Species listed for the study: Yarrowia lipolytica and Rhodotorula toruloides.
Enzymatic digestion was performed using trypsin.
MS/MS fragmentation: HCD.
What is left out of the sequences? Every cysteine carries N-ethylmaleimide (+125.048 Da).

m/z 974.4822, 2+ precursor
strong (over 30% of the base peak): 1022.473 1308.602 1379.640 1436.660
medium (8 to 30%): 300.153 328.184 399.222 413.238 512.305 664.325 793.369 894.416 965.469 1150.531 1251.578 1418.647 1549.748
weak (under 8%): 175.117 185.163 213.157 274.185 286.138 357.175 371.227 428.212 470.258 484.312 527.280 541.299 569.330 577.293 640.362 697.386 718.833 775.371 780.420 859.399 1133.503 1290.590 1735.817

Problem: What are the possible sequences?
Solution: LVDALGAGTQGATESSSEVR [firm]

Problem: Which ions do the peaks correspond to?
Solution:
175.117 y1
185.163 a2
213.157 b2
274.185 y2
286.138 VDA internal
300.153 DAL internal
328.184 b3
357.175 DALG internal
371.227 a4
399.222 b4
484.312 a5
512.305 b5
569.330 b6
577.293 y5
640.362 b7
664.325 y6
697.386 b8
718.833 y15²⁺
775.371 y16²⁺
780.420 b9-H2O
793.369 y7
859.399 y18-H2O²⁺
894.416 y8
1022.473 y10
1133.503 y11-NH3
1150.531 y11
1251.578 y12
1290.590 y13-H2O
1308.602 y13
1379.640 y14
1418.647 y15-H2O
1436.660 y15
1549.748 y16
1735.817 y18

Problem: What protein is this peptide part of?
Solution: TBP-associated factor 6 (RHTO0S_07e08306g, A0A061B0U2, Rhodotorula toruloides), residues 198 to 217; the same sequence is also encoded elsewhere (other genes: 3).